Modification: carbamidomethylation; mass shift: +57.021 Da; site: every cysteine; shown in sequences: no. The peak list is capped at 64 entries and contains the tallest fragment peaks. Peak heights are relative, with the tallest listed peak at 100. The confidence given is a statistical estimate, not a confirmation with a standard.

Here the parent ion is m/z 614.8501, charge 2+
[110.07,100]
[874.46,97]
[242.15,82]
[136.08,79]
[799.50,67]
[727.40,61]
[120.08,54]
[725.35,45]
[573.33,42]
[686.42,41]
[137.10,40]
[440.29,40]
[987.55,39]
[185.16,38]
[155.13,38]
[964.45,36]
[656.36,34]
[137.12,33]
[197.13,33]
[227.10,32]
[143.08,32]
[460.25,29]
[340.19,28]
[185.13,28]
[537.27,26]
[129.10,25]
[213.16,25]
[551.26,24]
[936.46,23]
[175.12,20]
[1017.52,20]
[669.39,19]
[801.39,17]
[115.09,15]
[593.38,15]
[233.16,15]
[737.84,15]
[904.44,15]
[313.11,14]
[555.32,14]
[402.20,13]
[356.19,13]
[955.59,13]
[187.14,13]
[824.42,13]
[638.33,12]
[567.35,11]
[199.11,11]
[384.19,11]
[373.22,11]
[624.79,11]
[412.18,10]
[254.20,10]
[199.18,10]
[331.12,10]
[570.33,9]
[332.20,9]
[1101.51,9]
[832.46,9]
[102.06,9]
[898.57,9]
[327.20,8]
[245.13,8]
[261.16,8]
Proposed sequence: AAVLFATDIAAR[Label:13C(6)15N(4)]
Estimated probability: 0.99
Molecular formula: C49[13C]6H91N11[15N]4O16
Theoretical neutral mass: 1227.6851 Da
Intensity explained: 33%
Taxon: Homo sapiens
Measured neutral mass: 1227.686 Da
Fragment matches:
y8: 874.46
b3: 242.15
y7: 727.40
immonium F: 120.08
b6: 573.33
y4: 440.29
y9: 987.55
y6: 656.36
b2: 143.08
y1: 185.13
a2: 115.09
y5: 555.32
y11-H2O++: 570.33
internal-LFA: 332.20
y3: 327.20

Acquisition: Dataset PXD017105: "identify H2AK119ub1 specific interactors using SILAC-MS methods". Organism of origin: Homo sapiens. Sample details: strain: HEK293T; material: nuclear extract pull-down; extract: mononucleosome pull-down, in-gel digest; bait: H2AK119ub1 mononucleosome and unmodified H2A mononucleosome mixed. The digest was prepared with trypsin. Acquisition: HCD on Q Exactive.